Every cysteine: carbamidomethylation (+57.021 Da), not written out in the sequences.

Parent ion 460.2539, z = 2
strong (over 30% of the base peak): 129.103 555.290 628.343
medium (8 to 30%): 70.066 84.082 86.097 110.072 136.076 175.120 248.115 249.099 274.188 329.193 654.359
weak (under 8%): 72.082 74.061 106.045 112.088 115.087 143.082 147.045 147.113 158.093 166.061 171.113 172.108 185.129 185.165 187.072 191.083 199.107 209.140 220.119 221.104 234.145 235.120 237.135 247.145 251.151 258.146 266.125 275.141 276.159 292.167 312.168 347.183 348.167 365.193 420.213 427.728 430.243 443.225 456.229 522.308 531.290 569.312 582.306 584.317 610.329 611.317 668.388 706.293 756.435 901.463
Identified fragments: 175.120 y_1 +R, 329.193 y_3 +PG, 430.243 y_4 +T, 531.290 y_5 +T, 628.343 y_6 +P, 756.435 y_7 +K, 292.167 b_2 +YK, 158.093 y_1-NH3, 312.168 y_3-NH3, 610.329 y_6-H2O, 611.317 y_6-NH3, 275.141 b_2-NH3, 70.066 Imm-P, 74.061 Imm-T, 84.082 Imm-K-NH3, 112.088 Imm-R-NH3, 136.076 Imm-Y
Plausible peptides:
- YKPTTPGR (high)
Modified residues: none
Calculated mass: 918.4923 Da
Precursor error: +1.0 ppm
Bonds covered: 6 of 7
Protein match: Large ribosomal subunit protein uL2 (rplB, A0ABY3Z3Q2)
Residues: 6-13
Organism: Streptomyces rimosus
Stretches of unproven order: P6-G7

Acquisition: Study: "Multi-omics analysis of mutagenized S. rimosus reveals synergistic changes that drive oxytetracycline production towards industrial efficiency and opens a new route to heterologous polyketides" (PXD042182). The sample under study is from Streptomyces rimosus subsp. rimosus. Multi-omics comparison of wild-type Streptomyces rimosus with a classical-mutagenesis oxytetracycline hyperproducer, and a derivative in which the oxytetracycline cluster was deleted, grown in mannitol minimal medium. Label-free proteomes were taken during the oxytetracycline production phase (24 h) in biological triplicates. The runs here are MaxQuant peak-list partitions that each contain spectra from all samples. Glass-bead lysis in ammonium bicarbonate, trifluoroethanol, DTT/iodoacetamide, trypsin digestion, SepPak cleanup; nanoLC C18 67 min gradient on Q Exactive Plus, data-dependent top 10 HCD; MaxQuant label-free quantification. Experimental condition: material: cells. For digestion, trypsin was used. Fragments with a clear isotope pattern were recalculated as singly charged ions.